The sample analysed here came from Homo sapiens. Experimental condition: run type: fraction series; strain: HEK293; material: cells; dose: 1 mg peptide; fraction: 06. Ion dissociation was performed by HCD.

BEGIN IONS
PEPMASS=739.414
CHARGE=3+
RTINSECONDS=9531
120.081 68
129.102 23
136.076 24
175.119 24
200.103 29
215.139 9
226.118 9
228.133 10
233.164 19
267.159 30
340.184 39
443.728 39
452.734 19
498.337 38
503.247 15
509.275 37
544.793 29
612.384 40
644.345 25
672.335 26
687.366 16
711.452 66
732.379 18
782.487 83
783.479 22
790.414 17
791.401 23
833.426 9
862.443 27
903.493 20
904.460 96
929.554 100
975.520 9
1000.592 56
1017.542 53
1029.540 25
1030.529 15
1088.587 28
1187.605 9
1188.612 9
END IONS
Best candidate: [+43.0058]-GINHPGITALAQAFAVNPLLR (secure)
Monoisotopic mass: 2215.2226 Da | Matched intensity: 70% | From protein: Ran GTPase-activating protein 1 (RANGAP1, P46060) | Protein positions: 219-239 | Neutral mass: 2215.220 Da | Order taken from the database: G1-I7, P18-L20
Marked peaks:
Imm-F: 120.081
y1: 175.119
internal AQ: 200.103
internal IT: 215.139
internal IN: 228.133
b9-H2O++: 443.728
b9++: 452.734
y4: 498.337
b10++: 509.275
b11++: 544.793
y5: 612.384
b13++: 644.345
y6: 711.452
b7: 732.379
y7: 782.487
b8: 833.426
b9: 904.460
y8: 929.554
y9: 1000.592
b10: 1017.542
b11: 1088.587